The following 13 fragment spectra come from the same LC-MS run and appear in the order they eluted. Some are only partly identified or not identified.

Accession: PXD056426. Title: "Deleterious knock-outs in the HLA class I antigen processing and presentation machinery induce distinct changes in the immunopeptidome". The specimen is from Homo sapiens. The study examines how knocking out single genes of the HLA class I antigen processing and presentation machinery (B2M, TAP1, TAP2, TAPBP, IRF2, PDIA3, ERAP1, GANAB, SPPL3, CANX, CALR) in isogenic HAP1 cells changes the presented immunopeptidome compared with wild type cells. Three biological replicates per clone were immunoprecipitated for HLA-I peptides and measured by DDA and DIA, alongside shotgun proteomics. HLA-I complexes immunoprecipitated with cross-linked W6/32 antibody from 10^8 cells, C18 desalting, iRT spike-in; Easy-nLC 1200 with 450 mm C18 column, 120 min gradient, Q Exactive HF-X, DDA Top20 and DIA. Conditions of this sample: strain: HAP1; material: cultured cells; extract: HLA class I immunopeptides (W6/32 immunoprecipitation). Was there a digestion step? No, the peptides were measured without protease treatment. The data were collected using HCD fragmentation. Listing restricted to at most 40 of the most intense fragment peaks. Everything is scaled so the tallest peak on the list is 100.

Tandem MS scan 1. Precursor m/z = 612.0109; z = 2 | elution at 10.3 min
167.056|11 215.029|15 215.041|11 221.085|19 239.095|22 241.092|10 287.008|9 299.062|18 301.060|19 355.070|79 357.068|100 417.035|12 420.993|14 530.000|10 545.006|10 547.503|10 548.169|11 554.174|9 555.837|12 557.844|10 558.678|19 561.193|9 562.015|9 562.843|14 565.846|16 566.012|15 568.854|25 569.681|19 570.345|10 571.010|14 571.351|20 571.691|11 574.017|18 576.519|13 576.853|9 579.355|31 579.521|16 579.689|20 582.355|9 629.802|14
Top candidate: no peptide assigned

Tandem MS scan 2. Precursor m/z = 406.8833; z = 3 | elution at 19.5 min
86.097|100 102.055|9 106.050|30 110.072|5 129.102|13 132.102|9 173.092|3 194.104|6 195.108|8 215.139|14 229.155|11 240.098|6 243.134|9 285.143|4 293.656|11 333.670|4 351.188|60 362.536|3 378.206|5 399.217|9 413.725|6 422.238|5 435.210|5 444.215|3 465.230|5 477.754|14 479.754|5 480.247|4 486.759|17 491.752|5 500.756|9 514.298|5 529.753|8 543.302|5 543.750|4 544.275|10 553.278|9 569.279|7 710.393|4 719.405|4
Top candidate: IEQEKRSEIS, probable
PTMs: none | Share of listed intensity explained: 47% | Residues the ladder does not order: Q3-E4, K5-R6, S7-E8
Fragment matches:
86.097: L/I immonium
102.055: E immonium
106.050: y1
215.139: a2
243.134: b2
435.210: y4
479.754: y8-H2O 2+
480.247: y8-NH3 2+
491.752: b8-H2O 2+
500.756: b8 2+
544.275: y9-H2O 2+
553.278: y9 2+
719.405: y6

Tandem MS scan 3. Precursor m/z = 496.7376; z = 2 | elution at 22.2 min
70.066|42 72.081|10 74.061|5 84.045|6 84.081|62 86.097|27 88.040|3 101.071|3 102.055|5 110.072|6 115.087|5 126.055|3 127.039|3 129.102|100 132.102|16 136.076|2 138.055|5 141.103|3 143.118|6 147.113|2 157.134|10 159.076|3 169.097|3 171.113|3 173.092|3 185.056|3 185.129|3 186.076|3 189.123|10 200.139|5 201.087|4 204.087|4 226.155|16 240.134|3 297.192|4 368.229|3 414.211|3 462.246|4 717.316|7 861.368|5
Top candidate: REQSTDSGL, favoured
Fragment matches:
74.061: T immonium
84.045: E-H2O immonium
86.097: L/I immonium
88.040: D immonium
101.071: Q immonium
102.055: E immonium
132.102: y1
171.113: y2-H2O
189.123: y2
414.211: b3
717.316: b6
861.368: b8

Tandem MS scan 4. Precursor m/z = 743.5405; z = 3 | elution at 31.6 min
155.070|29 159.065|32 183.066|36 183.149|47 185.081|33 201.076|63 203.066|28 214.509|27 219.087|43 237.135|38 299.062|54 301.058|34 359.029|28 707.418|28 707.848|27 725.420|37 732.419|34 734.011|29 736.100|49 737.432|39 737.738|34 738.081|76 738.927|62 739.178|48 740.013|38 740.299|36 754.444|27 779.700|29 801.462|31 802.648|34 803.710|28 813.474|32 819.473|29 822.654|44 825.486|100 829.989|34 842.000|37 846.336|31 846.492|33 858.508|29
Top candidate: not identified

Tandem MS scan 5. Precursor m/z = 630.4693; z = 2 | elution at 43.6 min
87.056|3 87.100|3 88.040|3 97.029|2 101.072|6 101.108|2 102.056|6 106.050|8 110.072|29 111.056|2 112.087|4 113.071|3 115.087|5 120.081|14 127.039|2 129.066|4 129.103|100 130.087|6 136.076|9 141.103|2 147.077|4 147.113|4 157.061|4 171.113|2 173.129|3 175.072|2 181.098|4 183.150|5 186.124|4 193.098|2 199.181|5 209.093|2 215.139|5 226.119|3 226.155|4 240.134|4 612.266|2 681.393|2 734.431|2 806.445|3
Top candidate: not identified

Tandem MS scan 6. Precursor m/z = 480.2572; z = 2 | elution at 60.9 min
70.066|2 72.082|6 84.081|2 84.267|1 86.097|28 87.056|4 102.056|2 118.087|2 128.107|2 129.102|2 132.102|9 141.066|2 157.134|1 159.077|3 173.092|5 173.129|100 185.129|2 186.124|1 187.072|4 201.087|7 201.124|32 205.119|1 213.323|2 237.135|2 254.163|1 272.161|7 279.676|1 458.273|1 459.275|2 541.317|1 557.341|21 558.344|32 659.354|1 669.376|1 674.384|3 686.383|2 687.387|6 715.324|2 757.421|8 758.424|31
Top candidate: DALSNVDLL, uncertain
Fragment matches:
72.082: V immonium
86.097: L/I immonium
87.056: N immonium
132.102: y1
159.077: a2
187.072: b2
272.161: a3
459.275: y4
715.324: b7

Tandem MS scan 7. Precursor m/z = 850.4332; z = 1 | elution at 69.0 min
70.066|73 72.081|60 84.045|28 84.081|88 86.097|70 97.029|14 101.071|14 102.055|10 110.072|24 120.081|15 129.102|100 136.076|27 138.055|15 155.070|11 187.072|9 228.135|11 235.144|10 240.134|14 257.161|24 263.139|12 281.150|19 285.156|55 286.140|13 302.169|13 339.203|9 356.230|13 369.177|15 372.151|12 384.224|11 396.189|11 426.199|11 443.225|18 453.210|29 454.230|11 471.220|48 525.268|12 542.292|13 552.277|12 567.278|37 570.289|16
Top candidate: GEVGGAVYV, probable
PTMs: none | Share of listed intensity explained: 38% | Residues the ladder does not order: G1-E2, G4-A6, Y8-V9
Fragment matches:
72.081: V immonium
84.045: E-H2O immonium
102.055: E immonium
136.076: Y immonium
187.072: b2
228.135: internal GAV
263.139: y2-H2O
281.150: y2
285.156: internal VGGA
286.140: b3
443.225: a6
453.210: b6-H2O
471.220: b6
542.292: a7
552.277: b7-H2O
570.289: b7

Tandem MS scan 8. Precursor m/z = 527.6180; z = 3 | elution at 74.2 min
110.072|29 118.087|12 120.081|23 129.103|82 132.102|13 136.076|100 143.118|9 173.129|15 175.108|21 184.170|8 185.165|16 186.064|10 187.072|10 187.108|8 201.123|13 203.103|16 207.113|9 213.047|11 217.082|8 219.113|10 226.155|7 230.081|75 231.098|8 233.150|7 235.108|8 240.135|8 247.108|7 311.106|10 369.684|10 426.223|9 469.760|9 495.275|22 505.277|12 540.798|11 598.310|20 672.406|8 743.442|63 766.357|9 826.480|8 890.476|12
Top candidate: none found

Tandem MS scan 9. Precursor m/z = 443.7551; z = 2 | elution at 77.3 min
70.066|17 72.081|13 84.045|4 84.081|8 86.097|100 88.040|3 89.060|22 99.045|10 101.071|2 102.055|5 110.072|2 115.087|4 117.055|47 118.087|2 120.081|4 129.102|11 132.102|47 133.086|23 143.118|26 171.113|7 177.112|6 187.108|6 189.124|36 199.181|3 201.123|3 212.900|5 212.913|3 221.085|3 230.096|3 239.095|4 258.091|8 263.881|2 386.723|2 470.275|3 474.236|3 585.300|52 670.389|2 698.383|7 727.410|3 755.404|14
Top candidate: RELADLGL, favoured
Fragment matches:
84.045: E-H2O immonium
86.097: L/I immonium
88.040: D immonium
102.055: E immonium
132.102: y1
171.113: y2-H2O
189.124: y2
470.275: b4
585.300: b5
670.389: a6
698.383: b6
727.410: a7
755.404: b7

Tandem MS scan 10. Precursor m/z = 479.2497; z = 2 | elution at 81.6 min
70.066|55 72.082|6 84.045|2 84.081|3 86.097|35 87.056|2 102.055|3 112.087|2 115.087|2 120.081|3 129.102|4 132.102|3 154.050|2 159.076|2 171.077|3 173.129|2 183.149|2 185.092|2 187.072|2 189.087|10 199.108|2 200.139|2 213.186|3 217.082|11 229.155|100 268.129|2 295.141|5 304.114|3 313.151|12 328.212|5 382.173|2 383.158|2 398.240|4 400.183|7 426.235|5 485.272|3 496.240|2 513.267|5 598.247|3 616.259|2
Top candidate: SESPTNIPL, favoured
Fragment matches:
70.066: P immonium
84.045: E-H2O immonium
86.097: L/I immonium
87.056: N immonium
102.055: E immonium
132.102: y1
185.092: internal SP
189.087: a2
199.108: internal PT
217.082: b2
229.155: y2
295.141: internal PTN-H2O
304.114: b3
313.151: internal PTN
383.158: b4-H2O
400.183: internal SPTN
426.235: internal PTNI
598.247: b6-H2O
616.259: b6

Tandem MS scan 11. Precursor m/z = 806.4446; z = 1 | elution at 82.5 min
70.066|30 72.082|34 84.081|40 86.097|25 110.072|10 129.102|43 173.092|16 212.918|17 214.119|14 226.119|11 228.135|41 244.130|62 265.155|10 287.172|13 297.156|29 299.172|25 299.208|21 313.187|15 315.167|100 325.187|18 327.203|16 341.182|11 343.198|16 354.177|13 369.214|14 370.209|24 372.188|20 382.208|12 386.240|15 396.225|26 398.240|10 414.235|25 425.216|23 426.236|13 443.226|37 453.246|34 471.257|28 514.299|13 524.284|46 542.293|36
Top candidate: TAAAVGAVF, probable
PTMs: none | Share of listed intensity explained: 60% | Residues the ladder does not order: T1-A2, V8-F9
Fragment matches:
72.082: V immonium
173.092: b2
214.119: internal AAA
228.135: internal AVG
244.130: b3
265.155: y2
287.172: a4
297.156: b4-H2O
299.172: internal AAVG
313.187: internal AAAV
315.167: b4
327.203: internal VGAV
386.240: a5
396.225: b5-H2O
414.235: b5
453.246: b6-H2O
471.257: b6
514.299: a7
524.284: b7-H2O
542.293: b7

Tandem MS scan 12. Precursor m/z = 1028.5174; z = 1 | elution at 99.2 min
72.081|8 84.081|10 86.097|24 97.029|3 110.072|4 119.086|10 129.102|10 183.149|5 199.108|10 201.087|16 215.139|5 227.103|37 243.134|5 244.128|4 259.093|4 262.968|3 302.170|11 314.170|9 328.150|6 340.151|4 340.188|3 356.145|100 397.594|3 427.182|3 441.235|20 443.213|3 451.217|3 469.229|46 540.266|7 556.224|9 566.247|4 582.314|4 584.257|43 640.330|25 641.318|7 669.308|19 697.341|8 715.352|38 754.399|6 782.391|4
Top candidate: AELPEEIDI, probable
PTMs: none | Share of listed intensity explained: 59% | Residues the ladder does not order: A1-E2, P4-E5, D8-I9
Fragment matches:
86.097: L/I immonium
201.087: b2
314.170: b3
340.188: internal ELP
356.145: internal PEE
469.229: internal ELPE
540.266: b5
584.257: internal PEEID
669.308: b6
697.341: y6-H2O
715.352: y6
754.399: a7
782.391: b7

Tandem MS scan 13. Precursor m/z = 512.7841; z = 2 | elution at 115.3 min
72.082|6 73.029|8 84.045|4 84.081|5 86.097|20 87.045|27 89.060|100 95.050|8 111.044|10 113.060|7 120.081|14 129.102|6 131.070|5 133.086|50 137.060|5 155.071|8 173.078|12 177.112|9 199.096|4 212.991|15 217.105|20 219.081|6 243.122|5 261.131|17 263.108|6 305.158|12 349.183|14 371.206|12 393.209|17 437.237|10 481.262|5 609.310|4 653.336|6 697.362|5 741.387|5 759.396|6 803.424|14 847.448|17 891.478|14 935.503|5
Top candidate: none found